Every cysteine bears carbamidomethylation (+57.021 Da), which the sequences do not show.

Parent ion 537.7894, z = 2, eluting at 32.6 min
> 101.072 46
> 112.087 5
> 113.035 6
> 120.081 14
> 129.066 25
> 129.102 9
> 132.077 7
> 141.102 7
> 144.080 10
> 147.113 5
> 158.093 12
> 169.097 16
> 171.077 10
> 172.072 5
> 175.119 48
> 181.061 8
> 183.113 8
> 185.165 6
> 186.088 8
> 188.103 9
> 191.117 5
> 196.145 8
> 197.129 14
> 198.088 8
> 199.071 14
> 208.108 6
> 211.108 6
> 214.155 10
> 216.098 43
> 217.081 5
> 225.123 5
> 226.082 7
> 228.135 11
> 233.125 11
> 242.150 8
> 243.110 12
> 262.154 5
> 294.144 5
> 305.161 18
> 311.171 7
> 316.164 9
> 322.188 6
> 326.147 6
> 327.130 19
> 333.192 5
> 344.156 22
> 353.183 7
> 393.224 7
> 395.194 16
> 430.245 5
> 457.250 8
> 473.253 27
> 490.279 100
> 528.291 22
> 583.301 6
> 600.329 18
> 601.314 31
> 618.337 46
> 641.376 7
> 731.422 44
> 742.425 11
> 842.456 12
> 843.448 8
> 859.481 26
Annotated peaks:
y4: 490.279
y1: 175.119
Q immonium: 101.072
y5: 618.337
y6: 731.422
b2: 216.098
y5-NH3: 601.314
y4-NH3: 473.253
y7: 859.481
b3: 344.156
b3-NH3: 327.130
y2-NH3: 305.161
internal PA: 169.097
F immonium: 120.081
b2-NH3: 199.071
y1-NH3: 158.093
y7-NH3: 842.456
internal NQ: 243.110
internal QI-CO: 214.155
a3: 316.164
a2: 188.103
b2-H2O: 198.088
internal QI: 242.150
y3: 393.224
internal PA-CO: 141.102
b3-H2O: 326.147
y2: 322.188
R-NH3 immonium: 112.087
y7++: 430.245
Best match: TNQIQPAFR, probability 99%
Cleavages seen: 7 of 8 | Specificity: one end was not made by the enzyme

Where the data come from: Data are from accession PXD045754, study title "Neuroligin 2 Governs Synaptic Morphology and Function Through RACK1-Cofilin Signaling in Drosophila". The analysed material came from Drosophila melanogaster. Sample conditions: extract: affinity pull-down. Protein digestion was performed with trypsin. Acquisition details: instrument Q Exactive, fragmentation HCD.